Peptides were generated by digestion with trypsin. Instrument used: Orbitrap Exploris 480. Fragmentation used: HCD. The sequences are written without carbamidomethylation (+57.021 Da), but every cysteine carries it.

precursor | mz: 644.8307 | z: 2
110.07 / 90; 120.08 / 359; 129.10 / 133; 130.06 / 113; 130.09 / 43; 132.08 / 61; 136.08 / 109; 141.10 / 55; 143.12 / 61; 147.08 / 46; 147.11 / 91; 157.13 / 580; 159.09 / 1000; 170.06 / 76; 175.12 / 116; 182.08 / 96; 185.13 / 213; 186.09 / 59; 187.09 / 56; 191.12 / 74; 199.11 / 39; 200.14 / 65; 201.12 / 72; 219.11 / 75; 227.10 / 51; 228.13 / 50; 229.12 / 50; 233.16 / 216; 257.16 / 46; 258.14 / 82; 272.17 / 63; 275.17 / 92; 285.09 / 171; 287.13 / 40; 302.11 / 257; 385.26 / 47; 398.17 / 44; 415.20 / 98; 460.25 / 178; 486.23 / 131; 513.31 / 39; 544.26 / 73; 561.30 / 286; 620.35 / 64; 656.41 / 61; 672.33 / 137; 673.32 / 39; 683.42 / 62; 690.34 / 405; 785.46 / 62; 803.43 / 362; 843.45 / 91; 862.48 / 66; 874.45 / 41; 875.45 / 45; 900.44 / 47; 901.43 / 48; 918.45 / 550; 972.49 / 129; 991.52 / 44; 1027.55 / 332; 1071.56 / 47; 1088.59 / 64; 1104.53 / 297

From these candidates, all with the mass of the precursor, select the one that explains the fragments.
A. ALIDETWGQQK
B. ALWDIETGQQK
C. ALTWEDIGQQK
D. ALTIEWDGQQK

B, sequence ALWDIETGQQK. Looking at matched b and y ions, we get 5 for A, 10 for B, 5 for C and 5 for D.

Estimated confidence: confident
Explained peaks: 159.09 immonium W, 157.13 a2, 918.45 y8, 690.34 y6, 803.43 y7, 1104.53 y9, 561.30 y5, 302.11 int. WD, 185.13 b2, 460.25 y4, 672.33 y6-H2O, 129.10 y1-H2O, 486.23 b4, 415.20 int. LWD, 275.17 y2, 147.11 y1, 258.14 y2-NH3, 544.26 y9-NH3++, 201.12 int. DI-CO, 186.09 int. GQ, 229.12 int. DI, 901.43 y8-NH3, 900.44 y8-H2O, 257.16 y2-H2O, 130.09 y1-NH3, 287.13 int. TGQ, 673.32 y6-NH3